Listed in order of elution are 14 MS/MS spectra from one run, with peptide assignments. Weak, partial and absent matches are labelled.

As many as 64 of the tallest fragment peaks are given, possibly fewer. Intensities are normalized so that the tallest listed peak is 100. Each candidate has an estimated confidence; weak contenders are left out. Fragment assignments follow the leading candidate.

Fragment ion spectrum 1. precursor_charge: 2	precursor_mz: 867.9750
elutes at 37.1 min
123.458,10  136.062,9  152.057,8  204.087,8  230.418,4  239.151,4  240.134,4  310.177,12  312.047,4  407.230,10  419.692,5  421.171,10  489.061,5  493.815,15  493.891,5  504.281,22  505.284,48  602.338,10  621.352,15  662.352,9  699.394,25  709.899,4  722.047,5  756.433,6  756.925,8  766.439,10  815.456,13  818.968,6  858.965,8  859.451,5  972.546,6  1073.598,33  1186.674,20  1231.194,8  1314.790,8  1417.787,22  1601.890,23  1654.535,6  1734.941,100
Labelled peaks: [(421.171, "b3"), (662.352, "b5"), (756.925, "b12-H2O^2+"), (858.965, "precursor-H2O^2+"), (859.451, "precursor-NH3^2+"), (972.546, "y8"), (1073.598, "y9"), (1186.674, "y10"), (1314.790, "y11"), (1417.787, "b11"), (1601.890, "b13"), (1734.941, "precursor")]
Leading candidate: YEQKITELRQKLAD
Match confidence: fairly high
Alternative assignments: none close
Protein match: TNFAIP3-interacting protein 1 (TNIP1, Q15025)
Protein positions: 331-344
Species: Homo sapiens

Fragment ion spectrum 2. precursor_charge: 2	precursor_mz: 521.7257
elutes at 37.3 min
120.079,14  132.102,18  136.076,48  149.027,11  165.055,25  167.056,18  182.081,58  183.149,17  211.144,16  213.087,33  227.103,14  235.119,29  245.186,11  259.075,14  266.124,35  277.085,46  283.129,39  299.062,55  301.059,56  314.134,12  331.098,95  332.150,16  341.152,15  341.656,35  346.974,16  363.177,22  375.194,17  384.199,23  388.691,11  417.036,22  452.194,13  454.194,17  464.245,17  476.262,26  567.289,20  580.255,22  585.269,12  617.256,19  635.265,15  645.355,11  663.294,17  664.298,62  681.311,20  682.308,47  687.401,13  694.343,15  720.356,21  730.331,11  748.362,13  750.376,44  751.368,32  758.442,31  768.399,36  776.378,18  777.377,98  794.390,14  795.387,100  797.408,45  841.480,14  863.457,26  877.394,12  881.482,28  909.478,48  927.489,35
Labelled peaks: [(136.076, "imm. Y"), (277.085, "y2-H2O"), (617.256, "b6-H2O"), (635.265, "b6"), (720.356, "a7"), (730.331, "b7-H2O"), (748.362, "b7"), (877.394, "b8")]
Leading candidate: YPESGTLEM(ox)
Match confidence: fairly high
Alternative assignments: none close
Protein match: E3 ubiquitin-protein ligase UHRF2 (UHRF2, Q96PU4)
Protein positions: 216-224
Species: Homo sapiens

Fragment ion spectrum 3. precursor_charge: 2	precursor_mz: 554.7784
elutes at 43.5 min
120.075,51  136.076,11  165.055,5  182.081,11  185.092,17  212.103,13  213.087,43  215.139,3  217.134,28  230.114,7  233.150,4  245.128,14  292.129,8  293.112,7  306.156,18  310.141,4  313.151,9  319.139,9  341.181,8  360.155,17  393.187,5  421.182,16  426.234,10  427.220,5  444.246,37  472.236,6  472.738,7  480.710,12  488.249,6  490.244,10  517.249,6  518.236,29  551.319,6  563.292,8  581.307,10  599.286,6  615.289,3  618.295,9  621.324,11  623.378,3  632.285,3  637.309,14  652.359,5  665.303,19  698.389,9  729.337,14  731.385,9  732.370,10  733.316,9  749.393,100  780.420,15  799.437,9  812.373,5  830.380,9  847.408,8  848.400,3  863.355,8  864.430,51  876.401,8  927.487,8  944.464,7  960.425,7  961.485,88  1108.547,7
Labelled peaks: [(185.092, "internal PD-CO"), (212.103, "internal PN"), (213.087, "internal PD"), (215.139, "y2-H2O"), (217.134, "a2"), (233.150, "y2"), (245.128, "b2"), (306.156, "internal PAH"), (313.151, "internal PNT"), (360.155, "b3"), (421.182, "internal DPAH"), (426.234, "y4-H2O"), (427.220, "y4-NH3"), (444.246, "y4"), (472.236, "y9-H2O^2+"), (480.710, "b9-NH3^2+"), (517.249, "internal PAHPN"), (518.236, "internal PDPAH"), (563.292, "y5-H2O"), (581.307, "y5"), (615.289, "internal PDPAHP"), (618.295, "internal PAHPNT"), (637.309, "a6"), (665.303, "b6"), (731.385, "y7-H2O"), (732.370, "y7-NH3"), (749.393, "y7"), (848.400, "a8"), (864.430, "y8"), (876.401, "b8"), (960.425, "b9-NH3"), (961.485, "y9"), (1108.547, "precursor")]
Leading candidate: FPDPAHPNTL
Match confidence: high
Alternative assignments: none close
Protein match: Transferrin receptor protein 2 (TFR2, Q9UP52)
Protein positions: 202-211
Species: Homo sapiens
Likely also present: FPDKPITQY, charge 2, m/z 554.79; its peaks: y1 182.081, y2 310.141, b4 488.249, y5 621.324, b6 698.389, b7 799.437, b8 927.487

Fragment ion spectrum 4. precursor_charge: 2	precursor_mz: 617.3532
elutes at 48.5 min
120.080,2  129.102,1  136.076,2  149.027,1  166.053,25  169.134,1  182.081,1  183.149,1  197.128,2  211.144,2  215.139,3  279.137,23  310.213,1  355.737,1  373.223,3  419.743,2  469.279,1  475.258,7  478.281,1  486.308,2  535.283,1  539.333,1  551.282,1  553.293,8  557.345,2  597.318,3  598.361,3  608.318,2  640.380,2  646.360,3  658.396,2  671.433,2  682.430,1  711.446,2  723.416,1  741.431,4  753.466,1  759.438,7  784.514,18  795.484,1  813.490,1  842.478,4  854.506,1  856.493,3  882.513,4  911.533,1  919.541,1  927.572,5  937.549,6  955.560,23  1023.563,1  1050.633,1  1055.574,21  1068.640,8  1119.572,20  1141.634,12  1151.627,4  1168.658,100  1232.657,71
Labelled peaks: [(120.080, "imm. F"), (166.053, "y1"), (183.149, "a2"), (211.144, "b2"), (215.139, "y2-CH4SO"), (279.137, "y2"), (310.213, "internal PVI"), (373.223, "internal PFK"), (419.743, "b8-H2O^2+"), (469.279, "b4-NH3"), (475.258, "y4"), (478.281, "b9^2+"), (486.308, "b4"), (539.333, "b5-H2O"), (557.345, "b5"), (640.380, "b6-H2O"), (646.360, "internal PFKATT"), (658.396, "b6"), (741.431, "b7-H2O"), (759.438, "b7"), (856.493, "b8"), (927.572, "a9"), (937.549, "b9-H2O"), (955.560, "b9"), (1023.563, "y9"), (1050.633, "b10-H2O"), (1068.640, "b10")]
Leading candidate: LPFKATTPVIM(ox)
Match confidence: high
Alternative assignments: none close
Protein match: NADPH--cytochrome P450 reductase (POR, P16435)
Protein positions: 520-530
Species: Homo sapiens

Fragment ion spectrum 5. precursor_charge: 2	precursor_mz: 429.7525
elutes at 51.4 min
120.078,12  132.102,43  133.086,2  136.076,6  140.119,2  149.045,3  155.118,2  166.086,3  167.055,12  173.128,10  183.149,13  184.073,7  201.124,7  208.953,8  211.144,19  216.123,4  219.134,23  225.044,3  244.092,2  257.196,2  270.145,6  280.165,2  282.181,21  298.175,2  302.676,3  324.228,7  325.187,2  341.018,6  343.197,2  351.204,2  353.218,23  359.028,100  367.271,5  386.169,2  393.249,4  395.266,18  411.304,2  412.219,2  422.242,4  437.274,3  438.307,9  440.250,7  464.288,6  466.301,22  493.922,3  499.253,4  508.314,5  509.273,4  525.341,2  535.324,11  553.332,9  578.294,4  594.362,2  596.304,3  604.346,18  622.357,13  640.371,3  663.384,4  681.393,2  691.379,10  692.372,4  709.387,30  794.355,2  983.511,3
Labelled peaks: [(132.102, "y1"), (183.149, "a2"), (201.124, "y2-H2O"), (211.144, "b2"), (219.134, "y2"), (280.165, "b3-H2O"), (298.175, "b3"), (343.197, "internal ISAA"), (351.204, "b4-H2O"), (422.242, "b5-H2O"), (440.250, "b5"), (525.341, "a6"), (535.324, "b6-H2O"), (553.332, "b6"), (622.357, "b7-H2O"), (640.371, "b7"), (709.387, "b8-H2O")]
Leading candidate: PISAALSSL
Match confidence: medium
Alternative assignments: LPIAASSSL [very low]
Another sequence also explains some of the peaks.

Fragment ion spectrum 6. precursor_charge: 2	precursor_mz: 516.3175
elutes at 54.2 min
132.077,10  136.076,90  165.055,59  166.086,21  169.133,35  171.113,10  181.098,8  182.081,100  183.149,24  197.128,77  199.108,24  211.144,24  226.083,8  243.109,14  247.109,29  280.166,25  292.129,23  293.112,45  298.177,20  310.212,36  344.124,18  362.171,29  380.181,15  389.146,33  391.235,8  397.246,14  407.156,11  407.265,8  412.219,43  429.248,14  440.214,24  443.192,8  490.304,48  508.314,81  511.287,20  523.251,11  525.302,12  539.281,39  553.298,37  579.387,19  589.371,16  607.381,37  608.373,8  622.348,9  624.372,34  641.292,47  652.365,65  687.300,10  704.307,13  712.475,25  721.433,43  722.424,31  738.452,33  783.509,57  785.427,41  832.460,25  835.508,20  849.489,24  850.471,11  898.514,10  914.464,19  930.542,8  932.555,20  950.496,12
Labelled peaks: [(136.076, "imm. Y"), (169.133, "a2"), (182.081, "y1"), (197.128, "b2"), (310.212, "b3"), (722.424, "y6"), (835.508, "y7"), (932.555, "y8")]
Leading candidate: VPLLRAISY
Match confidence: high
Alternative assignments: none close
Protein match: FAST kinase domain-containing protein 4 (TBRG4, Q969Z0)
Protein positions: 273-281
Species: Homo sapiens
Likely also present: VPIPTVNQY, charge 2, m/z 515.79; its peaks: b4 407.265, b5 508.314, y4 523.251, b6 607.381

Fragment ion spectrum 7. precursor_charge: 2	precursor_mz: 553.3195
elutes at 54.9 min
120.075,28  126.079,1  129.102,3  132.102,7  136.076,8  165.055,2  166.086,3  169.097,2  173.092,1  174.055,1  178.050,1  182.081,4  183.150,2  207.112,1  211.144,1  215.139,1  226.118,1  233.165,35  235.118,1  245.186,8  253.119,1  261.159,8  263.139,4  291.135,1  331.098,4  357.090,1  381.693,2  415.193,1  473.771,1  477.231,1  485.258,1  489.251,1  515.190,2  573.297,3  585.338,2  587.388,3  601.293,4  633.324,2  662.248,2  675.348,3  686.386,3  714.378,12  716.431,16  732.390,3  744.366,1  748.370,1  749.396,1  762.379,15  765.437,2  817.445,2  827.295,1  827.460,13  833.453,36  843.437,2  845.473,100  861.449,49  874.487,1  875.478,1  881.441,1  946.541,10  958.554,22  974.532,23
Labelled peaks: [(132.102, "y1"), (233.165, "a2"), (245.186, "y2"), (261.159, "b2"), (381.693, "b6^2+"), (415.193, "internal EER"), (587.388, "y5"), (675.348, "b5"), (716.431, "y6"), (744.366, "b6-H2O"), (762.379, "b6"), (827.460, "y7-H2O"), (833.453, "a7"), (843.437, "b7-H2O"), (845.473, "y7"), (861.449, "b7"), (946.541, "a8"), (958.554, "y8"), (974.532, "b8")]
Leading candidate: FLEERSVLL
Match confidence: high
Alternative assignments: none close
Protein match: A-kinase anchor protein 9 (AKAP9, Q99996)
Protein positions: 3034-3042
Species: Homo sapiens

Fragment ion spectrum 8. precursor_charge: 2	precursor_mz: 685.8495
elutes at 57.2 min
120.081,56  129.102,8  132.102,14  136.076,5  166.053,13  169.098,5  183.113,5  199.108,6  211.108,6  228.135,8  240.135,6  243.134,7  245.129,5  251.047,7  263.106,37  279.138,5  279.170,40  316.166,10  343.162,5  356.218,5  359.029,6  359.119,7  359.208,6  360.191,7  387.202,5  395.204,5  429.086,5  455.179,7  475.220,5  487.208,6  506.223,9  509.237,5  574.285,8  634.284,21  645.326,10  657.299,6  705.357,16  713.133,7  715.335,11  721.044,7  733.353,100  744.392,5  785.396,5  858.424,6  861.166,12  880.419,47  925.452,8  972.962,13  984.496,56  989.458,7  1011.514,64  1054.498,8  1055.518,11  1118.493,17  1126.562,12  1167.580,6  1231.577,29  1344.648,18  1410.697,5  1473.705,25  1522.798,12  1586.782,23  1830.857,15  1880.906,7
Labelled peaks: [(120.081, "imm. F"), (136.076, "imm. Y"), (245.129, "b2"), (316.166, "b3"), (359.208, "a4"), (387.202, "b4"), (984.496, "y8"), (1055.518, "y9"), (1126.562, "y10")]
Leading candidate: FPAAPAFYPRAY
Match confidence: low
Alternative assignments: none close

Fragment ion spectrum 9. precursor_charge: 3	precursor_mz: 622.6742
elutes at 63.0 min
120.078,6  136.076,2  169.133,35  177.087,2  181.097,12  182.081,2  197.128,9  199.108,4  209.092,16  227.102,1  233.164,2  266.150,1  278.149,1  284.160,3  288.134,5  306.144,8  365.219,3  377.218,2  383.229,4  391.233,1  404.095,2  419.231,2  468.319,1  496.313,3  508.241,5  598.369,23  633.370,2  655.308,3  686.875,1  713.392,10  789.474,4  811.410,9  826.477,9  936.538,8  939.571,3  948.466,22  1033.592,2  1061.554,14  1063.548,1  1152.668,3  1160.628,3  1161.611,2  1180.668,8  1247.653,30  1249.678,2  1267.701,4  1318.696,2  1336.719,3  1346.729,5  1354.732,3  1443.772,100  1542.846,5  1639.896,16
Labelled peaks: [(169.133, "internal PV-CO"), (177.087, "y2"), (197.128, "internal PV"), (199.108, "a2"), (209.092, "b2-H2O"), (227.102, "b2"), (266.150, "internal PVS-H2O"), (284.160, "internal PVS"), (306.144, "b3-H2O"), (383.229, "internal VPVS"), (391.233, "internal PPVP"), (496.313, "internal PVSVL"), (508.241, "y5"), (633.370, "internal PVSVLH"), (655.308, "y6"), (713.392, "y13-H2O^2+"), (811.410, "y7"), (948.466, "y8"), (1061.554, "y9"), (1160.628, "y10"), (1247.653, "y11"), (1346.729, "y12"), (1443.772, "y13"), (1542.846, "y14"), (1639.896, "y15")]
Leading candidate: EPPVPVSVLHRFPFSSA
Match confidence: high
Alternative assignments: none close
Protein match: Polyamine-transporting ATPase 13A2 (ATP13A2, Q9NQ11)
Protein positions: 617-633
Species: Homo sapiens

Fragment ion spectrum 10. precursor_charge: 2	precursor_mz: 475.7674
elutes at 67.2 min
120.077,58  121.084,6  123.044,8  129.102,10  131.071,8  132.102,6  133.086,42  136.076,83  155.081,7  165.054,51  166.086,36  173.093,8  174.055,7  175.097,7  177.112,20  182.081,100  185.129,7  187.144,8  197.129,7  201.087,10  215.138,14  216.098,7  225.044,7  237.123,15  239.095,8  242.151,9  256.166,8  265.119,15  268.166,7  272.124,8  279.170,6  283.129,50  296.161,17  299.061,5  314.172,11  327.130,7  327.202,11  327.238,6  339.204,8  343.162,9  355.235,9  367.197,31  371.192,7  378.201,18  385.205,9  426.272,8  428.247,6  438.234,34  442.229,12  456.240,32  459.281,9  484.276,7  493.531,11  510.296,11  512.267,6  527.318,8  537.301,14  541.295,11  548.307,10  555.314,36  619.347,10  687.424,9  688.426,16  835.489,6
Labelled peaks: [(136.076, "imm. Y"), (173.093, "a2"), (182.081, "y1"), (185.129, "internal AL"), (187.144, "internal LT-CO"), (197.129, "internal LT-H2O"), (201.087, "b2"), (215.138, "internal LT"), (242.151, "internal AAV"), (256.166, "internal ALA"), (265.119, "y2-H2O"), (283.129, "y2"), (296.161, "b3-H2O"), (314.172, "b3"), (327.202, "internal ALAA"), (355.235, "internal LAAV"), (367.197, "b4-H2O"), (378.201, "y3-H2O"), (385.205, "b4"), (428.247, "a5"), (438.234, "b5-H2O"), (456.240, "b5"), (527.318, "a6"), (537.301, "b6-H2O"), (548.307, "y5-H2O"), (555.314, "b6"), (619.347, "y6-H2O")]
Leading candidate: EALAAVLTY
Match confidence: high
Alternative assignments: none close
Protein match: Protein transport protein Sec31A (SEC31A, O94979)
Protein positions: 651-659
Species: Homo sapiens

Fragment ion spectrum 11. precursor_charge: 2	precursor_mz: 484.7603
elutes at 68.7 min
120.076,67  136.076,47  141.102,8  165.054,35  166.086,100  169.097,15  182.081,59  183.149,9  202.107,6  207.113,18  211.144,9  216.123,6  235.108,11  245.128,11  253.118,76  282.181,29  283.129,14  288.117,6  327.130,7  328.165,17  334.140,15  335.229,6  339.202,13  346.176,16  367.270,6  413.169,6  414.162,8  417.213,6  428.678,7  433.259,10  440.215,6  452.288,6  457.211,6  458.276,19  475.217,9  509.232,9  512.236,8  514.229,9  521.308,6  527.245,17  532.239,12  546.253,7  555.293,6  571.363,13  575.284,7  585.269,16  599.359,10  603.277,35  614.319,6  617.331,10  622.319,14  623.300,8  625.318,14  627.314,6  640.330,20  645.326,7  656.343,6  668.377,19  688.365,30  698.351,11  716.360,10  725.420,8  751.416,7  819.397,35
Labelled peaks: [(136.076, "imm. Y"), (182.081, "y1"), (183.149, "a2"), (211.144, "b2"), (282.181, "b3"), (283.129, "y2"), (452.288, "b5"), (571.363, "a6"), (599.359, "b6"), (668.377, "b7-H2O")]
Leading candidate: LPALGFSTY
Match confidence: high
Alternative assignments: none close
Protein match: Lysosomal alpha-mannosidase (MAN2B1, O00754)
Protein positions: 570-578
Species: Homo sapiens
Likely also present: APFTEGISF, charge 2, m/z 484.74; its peaks: y1 166.086, b2 169.097, y2 253.118, b4 417.213, b5 546.253, b6 603.277, b7 716.360

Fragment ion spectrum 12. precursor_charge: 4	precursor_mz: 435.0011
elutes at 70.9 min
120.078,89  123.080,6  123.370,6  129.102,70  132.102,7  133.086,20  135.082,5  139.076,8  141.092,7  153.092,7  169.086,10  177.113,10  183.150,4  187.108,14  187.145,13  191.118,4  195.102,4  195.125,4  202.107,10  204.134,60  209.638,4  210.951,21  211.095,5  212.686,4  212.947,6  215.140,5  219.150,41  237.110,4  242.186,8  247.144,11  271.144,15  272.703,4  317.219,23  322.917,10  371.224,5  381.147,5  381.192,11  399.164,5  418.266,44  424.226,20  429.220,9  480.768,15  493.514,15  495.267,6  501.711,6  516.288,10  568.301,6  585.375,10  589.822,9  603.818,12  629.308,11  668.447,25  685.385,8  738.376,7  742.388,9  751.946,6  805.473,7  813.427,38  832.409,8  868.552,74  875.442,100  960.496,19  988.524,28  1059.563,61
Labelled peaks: [(187.108, "y2-NH3"), (204.134, "y2"), (209.638, "y4^2+"), (219.150, "a2"), (247.144, "b2"), (317.219, "y3"), (418.266, "y4"), (429.220, "b7-H2O^2+"), (603.818, "b10^2+"), (738.376, "b6"), (875.442, "b7"), (988.524, "b8"), (1059.563, "b9")]
Leading candidate: FVKEFSHIAFLTIKG
Match confidence: high
Alternative assignments: none close
Protein match: Lysosomal protective protein (CTSA, P10619)
Protein positions: 440-454
Species: Homo sapiens

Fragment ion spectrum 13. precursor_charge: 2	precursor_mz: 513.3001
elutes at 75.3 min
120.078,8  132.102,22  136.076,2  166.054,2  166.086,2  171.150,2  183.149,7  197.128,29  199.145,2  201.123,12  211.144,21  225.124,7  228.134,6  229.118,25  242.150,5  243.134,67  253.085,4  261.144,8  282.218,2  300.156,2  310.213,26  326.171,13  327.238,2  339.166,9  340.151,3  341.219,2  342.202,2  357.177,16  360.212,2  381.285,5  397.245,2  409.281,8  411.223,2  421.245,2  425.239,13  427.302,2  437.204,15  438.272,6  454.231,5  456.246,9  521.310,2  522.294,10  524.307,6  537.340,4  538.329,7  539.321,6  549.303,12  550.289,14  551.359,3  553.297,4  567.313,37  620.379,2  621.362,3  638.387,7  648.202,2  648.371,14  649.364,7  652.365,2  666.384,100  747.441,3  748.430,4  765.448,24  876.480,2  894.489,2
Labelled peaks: [(132.102, "y1"), (171.150, "internal VV-CO"), (183.149, "internal PL-CO"), (199.145, "internal VV"), (201.123, "internal LD-CO"), (211.144, "internal PL"), (225.124, "b2-NH3"), (229.118, "internal LD"), (242.150, "b2"), (243.134, "y2-H2O"), (261.144, "y2"), (310.213, "internal PLV"), (326.171, "internal LDP"), (339.166, "b3-H2O"), (340.151, "b3-NH3"), (342.202, "y3-H2O"), (357.177, "b3"), (360.212, "y3"), (409.281, "internal PLVV"), (425.239, "internal DPLV"), (437.204, "b4-NH3"), (454.231, "b4"), (539.321, "a5"), (549.303, "b5-H2O"), (550.289, "b5-NH3"), (567.313, "b5"), (638.387, "a6"), (648.371, "b6-H2O"), (666.384, "b6"), (747.441, "b7-H2O"), (748.430, "b7-NH3"), (765.448, "b7"), (876.480, "b8-H2O"), (894.489, "b8")]
Leading candidate: QLDPLVVEL
Match confidence: high
Alternative assignments: none close
Protein match: Ubiquitin carboxyl-terminal hydrolase 45 (USP45, Q70EL2)
Protein positions: 237-245
Species: Homo sapiens

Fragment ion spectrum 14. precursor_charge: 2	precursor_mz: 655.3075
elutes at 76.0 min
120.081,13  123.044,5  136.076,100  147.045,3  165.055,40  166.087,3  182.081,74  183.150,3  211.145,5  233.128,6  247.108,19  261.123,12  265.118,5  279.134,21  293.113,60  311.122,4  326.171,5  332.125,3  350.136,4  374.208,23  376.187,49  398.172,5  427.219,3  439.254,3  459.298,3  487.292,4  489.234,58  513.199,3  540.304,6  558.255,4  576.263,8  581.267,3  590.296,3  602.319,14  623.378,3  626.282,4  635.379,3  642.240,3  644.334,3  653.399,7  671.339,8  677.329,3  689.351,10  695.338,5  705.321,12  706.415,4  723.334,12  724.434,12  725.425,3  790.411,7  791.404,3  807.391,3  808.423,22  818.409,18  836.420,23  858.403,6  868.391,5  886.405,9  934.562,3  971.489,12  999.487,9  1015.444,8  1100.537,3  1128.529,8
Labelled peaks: [(120.081, "imm. F"), (136.076, "imm. Y"), (182.081, "y1"), (183.150, "a2"), (211.145, "b2"), (233.128, "internal PY-CO"), (261.123, "internal PY"), (293.113, "y2-H2O"), (311.122, "y2"), (332.125, "internal DSF-H2O"), (350.136, "internal DSF"), (374.208, "b3"), (398.172, "internal SFY"), (459.298, "a4"), (487.292, "b4"), (489.234, "internal PYLD"), (513.199, "internal DSFY"), (576.263, "internal PYLDS"), (602.319, "b5"), (671.339, "b6-H2O"), (689.351, "b6"), (723.334, "internal PYLDSF"), (808.423, "a7"), (818.409, "b7-H2O"), (836.420, "b7"), (971.489, "a8"), (999.487, "b8"), (1100.537, "a9"), (1128.529, "b9")]
Leading candidate: LPYLDSFYEY
Match confidence: high
Alternative assignments: none close
Protein match: E3 ubiquitin-protein ligase RNF103 (RNF103, O00237)
Protein positions: 380-389
Species: Homo sapiens

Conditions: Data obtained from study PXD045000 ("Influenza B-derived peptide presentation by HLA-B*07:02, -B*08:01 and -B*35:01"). Sampled organism(s): Homo sapiens. Experimental condition: strain: C1R.B*35:01; material: B-lymphoblastoid cells; genotype: transfected with HLA-B*35:01; treatment: uninfected; extract: HLA class I peptides immunopurified with W6/32 antibody; fraction: pool 6. Keep in mind that nobody digested this sample with a protease before measuring it. Spectra from Q Exactive.